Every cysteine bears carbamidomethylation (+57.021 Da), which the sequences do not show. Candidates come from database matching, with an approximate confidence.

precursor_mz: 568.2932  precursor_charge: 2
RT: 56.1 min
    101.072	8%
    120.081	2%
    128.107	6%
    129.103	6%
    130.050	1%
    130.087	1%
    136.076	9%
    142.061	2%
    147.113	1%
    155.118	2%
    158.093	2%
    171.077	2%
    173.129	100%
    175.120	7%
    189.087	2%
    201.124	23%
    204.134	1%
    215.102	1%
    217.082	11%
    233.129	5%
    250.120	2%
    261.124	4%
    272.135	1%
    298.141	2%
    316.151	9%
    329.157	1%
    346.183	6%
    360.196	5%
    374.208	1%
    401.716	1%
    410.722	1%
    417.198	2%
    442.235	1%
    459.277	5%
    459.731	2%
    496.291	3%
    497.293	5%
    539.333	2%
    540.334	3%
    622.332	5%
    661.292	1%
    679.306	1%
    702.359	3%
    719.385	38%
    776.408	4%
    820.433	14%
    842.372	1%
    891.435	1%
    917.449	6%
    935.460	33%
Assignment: TVDTPYLGNR (99%)
Chemical formula: C49H78N14O17
Theoretical neutral mass: 1134.5669 Da
Mass error: +4.3 ppm
Organism: Homo sapiens
Measured neutral mass: 1134.572 Da
Residues the ladder does not order: T1-V2, Y6-L7, G8-N9
Peak annotations: {"Y immonium": 136.076, "y1-NH3": 158.093, "a2": 173.129, "y1": 175.120, "int(DT-CO)": 189.087, "b2": 201.124, "int(VD)": 215.102, "int(DT)": 217.082, "int(PY-CO)": 233.129, "int(PY)": 261.124, "y2-NH3": 272.135, "b3-H2O": 298.141, "b3": 316.151, "y3-NH3": 329.157, "y3": 346.183, "y6++": 360.196, "int(PYL)": 374.208, "y7-H2O++": 401.716, "y7++": 410.722, "b4": 417.198, "y5": 622.332, "y6-NH3": 702.359, "y6": 719.385, "y7": 820.433, "y8-H2O": 917.449, "y8": 935.460}

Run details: Sample organism: Homo sapiens. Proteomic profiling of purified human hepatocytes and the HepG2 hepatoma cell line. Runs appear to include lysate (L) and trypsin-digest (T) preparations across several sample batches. Recorded for this sample: method: Q Exactive, LC-MS/MS. Fragmentation mode: HCD.